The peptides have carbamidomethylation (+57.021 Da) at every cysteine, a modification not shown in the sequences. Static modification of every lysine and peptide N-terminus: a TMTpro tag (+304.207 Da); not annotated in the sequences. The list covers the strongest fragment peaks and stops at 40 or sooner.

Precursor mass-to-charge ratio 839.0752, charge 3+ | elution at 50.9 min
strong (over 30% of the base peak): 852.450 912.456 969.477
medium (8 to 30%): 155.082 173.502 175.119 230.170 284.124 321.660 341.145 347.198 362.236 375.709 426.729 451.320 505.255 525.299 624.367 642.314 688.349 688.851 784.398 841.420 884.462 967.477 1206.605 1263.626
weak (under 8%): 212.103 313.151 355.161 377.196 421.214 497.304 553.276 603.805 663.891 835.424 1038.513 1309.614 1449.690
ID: GYVCGAGPGEGPAADPLHQAMR
Reliability: 0.99
Calculated mass: 2514.2069 Da
Intensity explained: 80%
Cleavages seen: 17 of 21
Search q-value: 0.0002
Organism: Rattus norvegicus
Measured neutral mass: 2514.204 Da
Ion assignments:
internal GP 155.082
y1 175.119
internal GPG 212.103
internal PGE 284.124
y5-NH3 2+ 313.151
y5 2+ 321.660
internal GPGE 341.145
internal EGPA 355.161
b1 362.236
y3 377.196
y7 2+ 426.729
a2 497.304
y4 505.255
b2 525.299
y11 2+ 603.805
b3 624.367
y5 642.314
b4 784.398
y7-NH3 835.424
b5 841.420
y7 852.450
a6 884.462
b6 912.456
y8 967.477
b7 969.477
y9 1038.513
y11 1206.605
y12 1263.626
b11 1309.614
y14 1449.690

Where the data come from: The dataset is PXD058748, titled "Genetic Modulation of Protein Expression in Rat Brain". Sampled organism(s): Rattus norvegicus. Sample conditions: material: whole brain. The peptides result from digestion with trypsin. Instrument: Orbitrap Fusion (fragmentation by HCD).